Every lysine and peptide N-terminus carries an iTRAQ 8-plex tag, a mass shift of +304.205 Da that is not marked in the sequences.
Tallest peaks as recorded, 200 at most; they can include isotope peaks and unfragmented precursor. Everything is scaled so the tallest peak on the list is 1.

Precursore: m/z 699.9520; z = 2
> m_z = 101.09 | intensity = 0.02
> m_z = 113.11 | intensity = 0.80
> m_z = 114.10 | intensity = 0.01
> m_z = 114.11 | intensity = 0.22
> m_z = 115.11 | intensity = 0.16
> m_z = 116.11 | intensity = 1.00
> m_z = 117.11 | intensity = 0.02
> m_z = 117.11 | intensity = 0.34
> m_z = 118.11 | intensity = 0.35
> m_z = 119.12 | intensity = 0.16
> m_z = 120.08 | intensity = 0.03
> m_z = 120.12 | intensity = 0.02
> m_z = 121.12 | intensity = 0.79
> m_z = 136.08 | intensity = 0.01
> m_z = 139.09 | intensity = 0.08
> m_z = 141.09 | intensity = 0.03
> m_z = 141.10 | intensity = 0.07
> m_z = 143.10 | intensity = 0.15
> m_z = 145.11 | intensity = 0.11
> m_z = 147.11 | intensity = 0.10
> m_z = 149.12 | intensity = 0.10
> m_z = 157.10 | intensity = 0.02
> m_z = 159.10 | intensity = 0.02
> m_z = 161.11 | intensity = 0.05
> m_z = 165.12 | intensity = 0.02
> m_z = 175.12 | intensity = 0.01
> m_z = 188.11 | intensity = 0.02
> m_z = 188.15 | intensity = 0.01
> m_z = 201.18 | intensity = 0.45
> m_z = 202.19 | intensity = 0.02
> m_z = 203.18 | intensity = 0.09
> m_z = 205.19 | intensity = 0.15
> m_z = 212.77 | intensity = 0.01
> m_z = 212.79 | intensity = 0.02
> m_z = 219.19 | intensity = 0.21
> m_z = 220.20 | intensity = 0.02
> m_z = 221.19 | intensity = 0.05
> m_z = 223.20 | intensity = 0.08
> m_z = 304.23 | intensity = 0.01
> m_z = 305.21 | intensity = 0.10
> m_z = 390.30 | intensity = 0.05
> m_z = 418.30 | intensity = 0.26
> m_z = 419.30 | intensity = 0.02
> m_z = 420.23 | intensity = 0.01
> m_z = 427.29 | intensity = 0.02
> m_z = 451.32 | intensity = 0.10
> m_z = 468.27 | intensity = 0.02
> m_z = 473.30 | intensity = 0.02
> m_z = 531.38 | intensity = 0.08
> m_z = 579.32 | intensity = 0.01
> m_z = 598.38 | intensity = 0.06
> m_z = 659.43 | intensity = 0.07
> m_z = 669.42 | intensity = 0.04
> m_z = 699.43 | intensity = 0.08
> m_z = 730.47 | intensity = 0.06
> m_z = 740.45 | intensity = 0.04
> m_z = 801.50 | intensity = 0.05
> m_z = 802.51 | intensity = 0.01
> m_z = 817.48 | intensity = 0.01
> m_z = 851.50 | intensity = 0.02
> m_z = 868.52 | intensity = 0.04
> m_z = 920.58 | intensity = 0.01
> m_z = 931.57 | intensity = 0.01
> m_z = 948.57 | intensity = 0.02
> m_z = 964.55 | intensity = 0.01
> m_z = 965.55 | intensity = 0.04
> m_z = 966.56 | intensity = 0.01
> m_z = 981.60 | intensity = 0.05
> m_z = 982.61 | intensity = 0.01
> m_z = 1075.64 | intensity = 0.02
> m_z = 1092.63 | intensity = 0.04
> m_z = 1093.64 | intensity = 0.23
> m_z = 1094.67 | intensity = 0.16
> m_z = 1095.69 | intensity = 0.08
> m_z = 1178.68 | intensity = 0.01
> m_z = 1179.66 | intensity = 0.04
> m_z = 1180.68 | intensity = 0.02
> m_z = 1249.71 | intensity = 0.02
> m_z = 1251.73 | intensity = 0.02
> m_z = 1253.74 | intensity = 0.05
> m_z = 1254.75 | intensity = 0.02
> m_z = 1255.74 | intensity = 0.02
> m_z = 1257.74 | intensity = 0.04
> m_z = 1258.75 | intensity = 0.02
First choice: LLQAAFK
Match confidence: very strong, 99%
Alternative assignments: none
PTMs: only the fixed ones; Chemical formula: C52[13C]14H111N15[15N]2O15; Calculated monoisotopic mass: 1397.8856 Da; Error: +2.8 ppm; Intensity explained: 62%; Cleavages seen: 6 of 6; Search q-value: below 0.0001; Residues whose order the peaks leave open: none
Matched peaks:
ion	m/z
tag reporter	113.11
tag reporter	114.10
tag reporter	114.11
tag reporter	115.11
tag reporter	116.11
tag reporter	117.11
tag reporter	117.11
tag reporter	118.11
tag reporter	119.12
tag reporter	120.12
tag reporter	121.12
whole tag	305.21
a1	390.30
b1	418.30
b1 isotope	419.30
y1	451.32
b2	531.38
y2	598.38
b3	659.43
y3	669.42
b4	730.47
y4	740.45
b5	801.50
b5 isotope	802.51
y5-NH3	851.50
y5	868.52
a6	920.58
b6	948.57
y6	981.60
y6 isotope	982.61

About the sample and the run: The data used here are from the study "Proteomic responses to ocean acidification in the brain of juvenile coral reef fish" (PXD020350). Source organism: Acanthochromis polyacanthus. Proteolysis: trypsin. Spectra were acquired on Q Exactive HF.